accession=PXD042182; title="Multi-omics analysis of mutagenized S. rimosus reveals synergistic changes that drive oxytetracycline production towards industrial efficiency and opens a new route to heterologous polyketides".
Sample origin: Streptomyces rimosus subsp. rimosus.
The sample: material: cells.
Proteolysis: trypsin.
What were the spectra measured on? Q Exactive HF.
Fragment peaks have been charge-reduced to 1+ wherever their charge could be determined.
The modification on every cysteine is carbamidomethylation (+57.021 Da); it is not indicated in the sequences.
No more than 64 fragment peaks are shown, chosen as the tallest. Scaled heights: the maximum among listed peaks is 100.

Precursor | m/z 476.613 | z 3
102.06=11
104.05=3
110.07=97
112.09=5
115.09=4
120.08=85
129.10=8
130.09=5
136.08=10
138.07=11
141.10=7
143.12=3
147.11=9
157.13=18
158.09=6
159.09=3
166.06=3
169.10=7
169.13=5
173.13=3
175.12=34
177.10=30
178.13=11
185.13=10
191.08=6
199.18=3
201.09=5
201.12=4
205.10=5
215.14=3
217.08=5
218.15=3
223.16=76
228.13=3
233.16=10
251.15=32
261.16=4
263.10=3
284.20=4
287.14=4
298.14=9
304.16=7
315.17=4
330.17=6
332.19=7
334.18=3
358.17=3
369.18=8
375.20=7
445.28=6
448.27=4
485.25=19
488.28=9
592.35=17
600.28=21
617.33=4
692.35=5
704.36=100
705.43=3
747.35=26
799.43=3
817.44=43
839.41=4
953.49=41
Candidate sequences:
  ALVAPAEAIFLNAK [secure]
Molecular formula: C67H110N16O18; Explained intensity: 21%; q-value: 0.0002; Source protein: Ribosome-binding ATPase YchF (ychF, A0ABY3YZZ4); Position in protein: 225-238; Organism: Streptomyces rimosus; Measured neutral mass: 1426.817 Da; Residues the ladder does not order: A1-L2, A4-A8
Annotated peaks:
102.06 → imm E
120.08 → imm F
129.10 → y1-H2O+
130.09 → y1-NH3+
147.11 → y1+
157.13 → a2+
185.13 → b2+
201.12 → y2-NH3+
218.15 → y2+
284.20 → b3+
315.17 → y3-NH3+
332.19 → y3+
445.28 → y4+
592.35 → y5+
705.43 → y6+